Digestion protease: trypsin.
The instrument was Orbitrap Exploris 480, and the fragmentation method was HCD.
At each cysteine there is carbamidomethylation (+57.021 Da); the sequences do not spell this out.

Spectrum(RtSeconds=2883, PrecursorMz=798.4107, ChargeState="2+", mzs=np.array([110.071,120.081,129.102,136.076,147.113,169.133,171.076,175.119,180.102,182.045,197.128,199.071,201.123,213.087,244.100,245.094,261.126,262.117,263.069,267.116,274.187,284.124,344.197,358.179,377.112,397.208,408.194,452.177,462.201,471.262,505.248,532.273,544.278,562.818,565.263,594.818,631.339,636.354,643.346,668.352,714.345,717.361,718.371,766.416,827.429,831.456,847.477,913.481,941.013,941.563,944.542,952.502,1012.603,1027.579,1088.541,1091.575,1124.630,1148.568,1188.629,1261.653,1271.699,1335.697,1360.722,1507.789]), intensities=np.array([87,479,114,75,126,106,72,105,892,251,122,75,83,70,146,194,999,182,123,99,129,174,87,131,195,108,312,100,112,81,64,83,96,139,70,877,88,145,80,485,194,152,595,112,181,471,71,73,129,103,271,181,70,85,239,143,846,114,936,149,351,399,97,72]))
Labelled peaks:
- immonium F, 120.081
- y1, 175.119
- b2-CH4SO, 197.128
- internal IS, 201.123
- internal PM(+15.99), 245.094
- b2, 261.126
- y2, 274.187
- b3-CH4SO, 344.197
- internal PM(+15.99)I, 358.179
- b3, 408.194
- internal PM(+15.99)II, 471.262
- b4, 505.248
- y4, 532.273
- y10-CH4SO 2+, 562.818
- y10 2+, 594.818
- y5, 631.339
- y11-CH4SO 2+, 636.354
- y11 2+, 668.352
- y6, 718.371
- prec-CH4SO 2+, 766.416
- y7, 831.456
- y8, 944.542
- y9-CH4SO, 1027.579
- y9, 1091.575
- y10-CH4SO, 1124.630
- y10, 1188.629
- y11-CH4SO, 1271.699
- y11, 1335.697
Candidate: IM(+15.99)FPM(+15.99)IISVEEVR - firm
Modifications: oxidation on M2 and oxidation on M5; Elemental formula: C71H118N16O21S2; Precursor error: -1.9 ppm; Explained intensity: 63%; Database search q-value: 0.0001; Precursor neutral mass: 1594.807 Da